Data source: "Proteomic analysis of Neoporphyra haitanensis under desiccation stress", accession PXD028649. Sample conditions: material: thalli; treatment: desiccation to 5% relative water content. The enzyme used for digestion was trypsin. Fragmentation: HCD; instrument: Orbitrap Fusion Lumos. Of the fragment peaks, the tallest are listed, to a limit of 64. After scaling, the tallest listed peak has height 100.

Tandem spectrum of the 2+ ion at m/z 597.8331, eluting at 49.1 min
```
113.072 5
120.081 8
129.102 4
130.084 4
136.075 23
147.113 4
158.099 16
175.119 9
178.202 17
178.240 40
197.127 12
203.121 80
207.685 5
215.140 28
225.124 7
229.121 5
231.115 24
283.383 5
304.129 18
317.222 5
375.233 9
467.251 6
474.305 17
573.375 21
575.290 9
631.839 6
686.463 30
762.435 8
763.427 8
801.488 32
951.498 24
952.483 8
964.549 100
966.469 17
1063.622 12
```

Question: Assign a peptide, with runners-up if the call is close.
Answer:
1. MVYDLVVSIR (confidence 99%)

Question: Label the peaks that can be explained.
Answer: {"y1": 175.119, "y3": 375.233, "y4": 474.305, "y5": 573.375, "y6": 686.463, "y7": 801.488, "y8": 964.549, "y9": 1063.622, "b2": 231.115, "a2": 203.121, "int. DL": 229.121, "immonium Y": 136.075}